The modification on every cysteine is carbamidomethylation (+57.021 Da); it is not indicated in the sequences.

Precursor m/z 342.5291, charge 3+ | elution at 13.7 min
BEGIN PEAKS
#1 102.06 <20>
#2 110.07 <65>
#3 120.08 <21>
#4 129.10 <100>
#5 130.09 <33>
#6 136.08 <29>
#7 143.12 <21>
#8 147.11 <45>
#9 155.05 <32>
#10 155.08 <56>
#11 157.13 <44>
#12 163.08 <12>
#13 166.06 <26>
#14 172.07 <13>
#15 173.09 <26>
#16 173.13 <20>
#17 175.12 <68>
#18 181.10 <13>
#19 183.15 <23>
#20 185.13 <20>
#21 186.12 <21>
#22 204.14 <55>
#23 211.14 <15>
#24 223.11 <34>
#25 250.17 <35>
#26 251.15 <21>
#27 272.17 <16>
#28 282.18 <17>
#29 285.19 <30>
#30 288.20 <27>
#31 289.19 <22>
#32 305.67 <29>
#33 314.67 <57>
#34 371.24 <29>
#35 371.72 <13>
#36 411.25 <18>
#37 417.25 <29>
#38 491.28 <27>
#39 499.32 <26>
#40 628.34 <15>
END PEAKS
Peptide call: NGIIHTSVGK
Certainty: very high
Elemental formula: C44H76N14O14
Calculated monoisotopic mass: 1024.5665 Da
Mass error: -1.0 ppm
Cleavages seen: 5 of 9
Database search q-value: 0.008
Interpreted peaks:
BEGIN PEAKS
#1 102.06 <20> <?>
#2 110.07 <65> <H immonium>
#3 120.08 <21> <?>
#4 129.10 <100> <y1-H2O+>
#5 130.09 <33> <y1-NH3+>
#6 136.08 <29> <?>
#7 143.12 <21> <?>
#8 147.11 <45> <y1+>
#9 155.05 <32> <b2-NH3+>
#10 155.08 <56> <?>
#11 157.13 <44> <?>
#12 163.08 <12> <?>
#13 166.06 <26> <?>
#14 172.07 <13> <b2+>
#15 173.09 <26> <?>
#16 173.13 <20> <?>
#17 175.12 <68> <?>
#18 181.10 <13> <?>
#19 183.15 <23> <?>
#20 185.13 <20> <?>
#21 186.12 <21> <y2-H2O+>
#22 204.14 <55> <y2+>
#23 211.14 <15> <?>
#24 223.11 <34> <?>
#25 250.17 <35> <?>
#26 251.15 <21> <?>
#27 272.17 <16> <?>
#28 282.18 <17> <?>
#29 285.19 <30> <y3-H2O+>
#30 288.20 <27> <?>
#31 289.19 <22> <?>
#32 305.67 <29> <y6-H2O++>
#33 314.67 <57> <y6++>
#34 371.24 <29> <?>
#35 371.72 <13> <?>
#36 411.25 <18> <?>
#37 417.25 <29> <?>
#38 491.28 <27> <y5+>
#39 499.32 <26> <?>
#40 628.34 <15> <y6+>
END PEAKS

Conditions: Proteolytic enzyme: trypsin. Precursors were fragmented using HCD; instrument: Q Exactive HF.